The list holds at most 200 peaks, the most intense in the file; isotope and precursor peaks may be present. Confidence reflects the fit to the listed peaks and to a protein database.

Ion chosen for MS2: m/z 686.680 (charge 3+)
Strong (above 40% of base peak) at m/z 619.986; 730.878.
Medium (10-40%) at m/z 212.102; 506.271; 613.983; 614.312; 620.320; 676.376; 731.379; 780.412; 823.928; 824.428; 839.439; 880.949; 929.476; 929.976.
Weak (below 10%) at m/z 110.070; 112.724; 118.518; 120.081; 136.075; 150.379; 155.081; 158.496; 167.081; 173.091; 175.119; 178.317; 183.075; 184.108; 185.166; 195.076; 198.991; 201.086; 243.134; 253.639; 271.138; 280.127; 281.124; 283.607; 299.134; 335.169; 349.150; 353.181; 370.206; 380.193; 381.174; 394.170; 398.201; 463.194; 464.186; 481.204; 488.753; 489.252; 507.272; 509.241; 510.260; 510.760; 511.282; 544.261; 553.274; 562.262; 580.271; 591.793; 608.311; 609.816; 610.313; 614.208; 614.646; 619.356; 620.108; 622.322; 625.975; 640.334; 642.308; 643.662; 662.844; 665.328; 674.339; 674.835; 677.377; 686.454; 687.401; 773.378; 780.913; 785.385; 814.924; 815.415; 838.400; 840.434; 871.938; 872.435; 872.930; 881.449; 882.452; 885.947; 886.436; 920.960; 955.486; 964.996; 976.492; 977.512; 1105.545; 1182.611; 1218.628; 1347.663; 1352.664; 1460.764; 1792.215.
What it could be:
1. EAPNSVLELEHYGLPFSR (confidence 99%)
Modified residues: none; Chemical formula: C93H140N24O29; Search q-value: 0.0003; Measured neutral mass: 2057.018 Da
Marked peaks: 175.119 [y1] | 506.271 [y4] | 253.639 [y4(2+)] | 619.356 [y5] | 676.376 [y6] | 839.439 [y7] | 976.492 [y8] | 488.753 [y8(2+)] | 1105.545 [y9] | 553.274 [y9(2+)] | 1218.628 [y10] | 609.816 [y10(2+)] | 1347.663 [y11] | 674.339 [y11(2+)] | 730.878 [y12(2+)] | 780.412 [y13(2+)] | 823.928 [y14(2+)] | 880.949 [y15(2+)] | 929.476 [y16(2+)] | 619.986 [y16(3+)] | 964.996 [y17(2+)] | 643.662 [y17(3+)] | 201.086 [b2] | 665.328 [y11-H2O(2+)] | 814.924 [y14-H2O(2+)] | 815.415 [y14-NH3(2+)] | 871.938 [y15-H2O(2+)] | 872.435 [y15-NH3(2+)] | 920.960 [y16-NH3(2+)] | 183.075 [b2-H2O] | 280.127 [b3-H2O] | 394.170 [b4-H2O] | 481.204 [b5-H2O] | 580.271 [b6-H2O] | 173.091 [a2] | 184.108 [internal PN-CO] | 212.102 [internal PN] | 243.134 [internal LE] | 281.124 [internal PNS-H2O] | 299.134 [internal PNS] | 380.193 [internal LEH] | 398.201 [internal PNSV] | 110.070 [H immonium] | 120.081 [F immonium] | 136.075 [Y immonium] | 489.252 [y8(2+) isotope] | 507.272 [y4 isotope] | 610.313 [y10(2+) isotope] | 620.320 [y16(3+) isotope] | 674.835 [y11(2+) isotope] | 677.377 [y6 isotope] | 731.379 [y12(2+) isotope] | 780.913 [y13(2+) isotope] | 824.428 [y14(2+) isotope] | 872.930 [y15-NH3(2+) isotope] | 881.449 [y15(2+) isotope] | 929.976 [y16(2+) isotope]

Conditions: Organisms in this study: Yarrowia lipolytica and Rhodotorula toruloides. The sample: strain: IFO0880; material: cells; method: label-free data-dependent acquisition, Orbitrap Fusion Lumos. The proteins underwent trypsin digestion. Dissociation method: HCD.